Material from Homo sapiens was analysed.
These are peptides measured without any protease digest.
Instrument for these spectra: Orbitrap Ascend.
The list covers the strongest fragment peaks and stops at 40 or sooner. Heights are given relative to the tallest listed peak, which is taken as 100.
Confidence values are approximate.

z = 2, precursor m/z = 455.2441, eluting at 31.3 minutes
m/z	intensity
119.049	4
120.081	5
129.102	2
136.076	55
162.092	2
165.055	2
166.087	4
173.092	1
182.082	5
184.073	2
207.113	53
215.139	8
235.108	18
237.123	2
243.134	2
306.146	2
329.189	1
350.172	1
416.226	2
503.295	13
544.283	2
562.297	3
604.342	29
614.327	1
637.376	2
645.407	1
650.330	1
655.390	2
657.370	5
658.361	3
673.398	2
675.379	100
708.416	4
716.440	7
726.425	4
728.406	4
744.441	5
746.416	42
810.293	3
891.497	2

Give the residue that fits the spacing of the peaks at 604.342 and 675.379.
The residue mass of alanine (A) is 71.037, which matches the gap of 71.037.

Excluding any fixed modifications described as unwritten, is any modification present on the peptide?
None.

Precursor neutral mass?
908.474 Da = 2 × (m/z − 1.00728).

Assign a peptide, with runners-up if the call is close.
YAATSRQL - 0.99

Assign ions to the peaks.
503.30  y4
604.34  y5
675.38  y6
746.42  y7
235.11  b2
306.15  b3
650.33  b6
243.13  y2-NH3
657.37  y6-H2O
329.19  y6-H2O^2
728.41  y7-H2O
207.11  a2
173.09  int. AT
416.23  int. ATSR
136.08  imm Y